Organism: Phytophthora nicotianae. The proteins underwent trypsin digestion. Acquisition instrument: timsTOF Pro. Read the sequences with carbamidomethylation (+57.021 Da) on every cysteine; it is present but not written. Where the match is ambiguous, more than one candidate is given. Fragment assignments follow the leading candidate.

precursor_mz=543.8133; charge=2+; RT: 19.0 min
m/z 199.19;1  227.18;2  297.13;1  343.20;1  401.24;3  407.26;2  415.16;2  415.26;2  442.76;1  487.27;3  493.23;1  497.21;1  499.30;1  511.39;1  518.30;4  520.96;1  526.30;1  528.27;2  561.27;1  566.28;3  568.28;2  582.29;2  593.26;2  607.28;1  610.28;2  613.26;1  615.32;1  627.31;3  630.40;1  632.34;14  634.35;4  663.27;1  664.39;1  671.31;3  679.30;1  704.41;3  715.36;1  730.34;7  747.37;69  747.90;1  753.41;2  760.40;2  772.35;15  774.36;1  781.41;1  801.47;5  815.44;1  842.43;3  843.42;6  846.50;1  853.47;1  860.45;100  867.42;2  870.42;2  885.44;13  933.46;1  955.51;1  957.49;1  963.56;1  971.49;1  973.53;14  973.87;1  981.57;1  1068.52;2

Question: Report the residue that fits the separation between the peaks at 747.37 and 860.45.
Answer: It works out to 113.08, which fits leucine or isoleucine (L/I) (residue mass 113.08).

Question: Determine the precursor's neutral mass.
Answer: 1085.612 Da, i.e. (m/z − 1.00728) × 2.

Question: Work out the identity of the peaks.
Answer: 227.18 -> b2 | 415.16 -> int. DNAN | 487.27 -> y9++ | 518.30 -> y5 | 632.34 -> y6 | 730.34 -> y7-NH3 | 747.37 -> y7 | 842.43 -> y8-H2O | 843.42 -> y8-NH3 | 853.47 -> b8 | 860.45 -> y8 | 955.51 -> y9-H2O | 973.53 -> y9

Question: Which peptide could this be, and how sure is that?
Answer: LLIDNANVSK
ID confidence: firm, 99%

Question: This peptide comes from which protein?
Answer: EF-hand domain-containing protein (L916_08287, W2J2G0), residues 132 to 141; number of other genes with the same peptide: 3.

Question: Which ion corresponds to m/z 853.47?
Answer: m/z: 853.47 | Ion: b8 | Description: the first 8 residues (LLIDNANV), charge 1+

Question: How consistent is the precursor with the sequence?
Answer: The computed m/z is 543.8113; the error is therefore +3.7 ppm.

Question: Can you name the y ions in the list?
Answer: y5, y6, y7, y8 and y9.